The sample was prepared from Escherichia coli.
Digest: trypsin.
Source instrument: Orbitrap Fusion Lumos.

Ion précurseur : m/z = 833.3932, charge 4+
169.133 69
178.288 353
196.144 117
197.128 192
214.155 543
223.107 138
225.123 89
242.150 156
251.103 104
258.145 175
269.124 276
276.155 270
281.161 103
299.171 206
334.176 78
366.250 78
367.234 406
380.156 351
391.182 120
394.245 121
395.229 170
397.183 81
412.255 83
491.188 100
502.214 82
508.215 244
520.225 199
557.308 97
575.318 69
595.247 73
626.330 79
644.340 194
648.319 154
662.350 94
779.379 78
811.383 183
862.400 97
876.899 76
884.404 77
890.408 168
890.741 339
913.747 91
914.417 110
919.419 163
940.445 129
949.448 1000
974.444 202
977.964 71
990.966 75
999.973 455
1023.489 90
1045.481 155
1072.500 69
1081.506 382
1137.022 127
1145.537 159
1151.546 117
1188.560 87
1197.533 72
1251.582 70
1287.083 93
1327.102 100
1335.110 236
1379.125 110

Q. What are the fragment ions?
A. 276.155 y(2) | 391.182 y(3) | 520.225 y(4) | 648.319 y(5) | 811.383 y(6) | 974.444 y(7) | 1045.481 y(8) | 779.379 y(12)^2 | 949.448 y(15)^2 | 999.973 y(16)^2 | 1081.506 y(17)^2 | 1145.537 y(18)^2 | 225.123 b(2) | 395.229 b(4) | 258.145 y(2)-H2O | 502.214 y(4)-H2O | 940.445 y(15)-H2O^2 | 990.966 y(16)-H2O^2 | 1072.500 y(17)-H2O^2 | 1137.022 y(18)-NH3^2 | 1335.110 y(22)-NH3^2 | 1023.489 b(10)-H2O | 1151.546 b(11)-H2O | 1251.582 b(22)-H2O^2 | 197.128 a(2) | 367.234 a(4) | 223.107 YS-CO internal | 251.103 YS internal | 269.124 PNG internal | 299.171 QVA internal | 334.176 GIY internal | 397.183 PNGQ internal

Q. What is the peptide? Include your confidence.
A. (-17.03)-QIGIYSPNGQQYTPQDREQVAYYKEDEK
Chance of being right: 99%

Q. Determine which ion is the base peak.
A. That peak, m/z 949.448, is y(15)^2: the last 15 residues (PQDREQVAYYKEDEK), charge 2+.

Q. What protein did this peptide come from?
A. Pyruvate dehydrogenase E1 component (aceE, P0AFG9), residues 535 to 562.